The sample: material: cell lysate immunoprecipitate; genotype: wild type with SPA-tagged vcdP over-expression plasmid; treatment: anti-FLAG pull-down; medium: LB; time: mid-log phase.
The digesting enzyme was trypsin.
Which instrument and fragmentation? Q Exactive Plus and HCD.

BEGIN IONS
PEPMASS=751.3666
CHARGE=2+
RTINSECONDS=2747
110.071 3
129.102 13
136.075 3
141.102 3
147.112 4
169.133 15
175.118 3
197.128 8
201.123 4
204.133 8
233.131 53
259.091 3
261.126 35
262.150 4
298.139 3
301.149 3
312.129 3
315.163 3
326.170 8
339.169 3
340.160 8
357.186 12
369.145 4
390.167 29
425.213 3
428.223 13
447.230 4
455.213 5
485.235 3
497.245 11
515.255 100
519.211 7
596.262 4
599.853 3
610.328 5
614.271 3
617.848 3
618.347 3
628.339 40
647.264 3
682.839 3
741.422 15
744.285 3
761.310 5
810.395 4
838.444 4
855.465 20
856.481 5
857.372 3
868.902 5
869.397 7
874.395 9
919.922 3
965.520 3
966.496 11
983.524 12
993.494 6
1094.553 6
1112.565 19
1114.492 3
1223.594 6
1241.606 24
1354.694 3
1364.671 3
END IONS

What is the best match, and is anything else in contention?
M[Oxidation]LEEQNLISAH[Oxidation]GK, fairly high

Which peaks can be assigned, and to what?
110.071 -> imm(H), 129.102 -> y1-H2O, 147.112 -> y1, 197.128 -> b2-CH4SO, 201.123 -> IS internal, 204.133 -> y2, 233.131 -> a2, 259.091 -> EE internal, 261.126 -> b2, 312.129 -> SAH[Oxidation] internal, 326.170 -> b3-CH4SO, 340.160 -> y3-NH3, 357.186 -> y3, 390.167 -> b3, 425.213 -> ISAH[Oxidation] internal, 428.223 -> y4, 455.213 -> b4-CH4SO, 485.235 -> EQNL internal, 497.245 -> y5-H2O, 515.255 -> y5, 519.211 -> b4, 610.328 -> y6-H2O, 628.339 -> y6, 647.264 -> b5, 741.422 -> y7, 744.285 -> b6-NH3, 761.310 -> b6, 810.395 -> b7-CH4SO, 838.444 -> y8-NH3, 855.465 -> y8, 857.372 -> b7-NH3, 874.395 -> b7, 965.520 -> y9-H2O, 966.496 -> y9-NH3, 983.524 -> y9, 1094.553 -> y10-H2O, 1112.565 -> y10, 1223.594 -> y11-H2O, 1241.606 -> y11, 1354.694 -> y12

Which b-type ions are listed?
b2, b3, b4, b5, b6 and b7.

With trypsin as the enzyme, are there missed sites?
There are none.

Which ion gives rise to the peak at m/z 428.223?
m/z 428.223 = y4; the last 4 residues (AHGK), charge 1+.

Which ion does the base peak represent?
The peak at m/z 515.255 comes from y5, that is, the last 5 residues (SAHGK), charge 1+.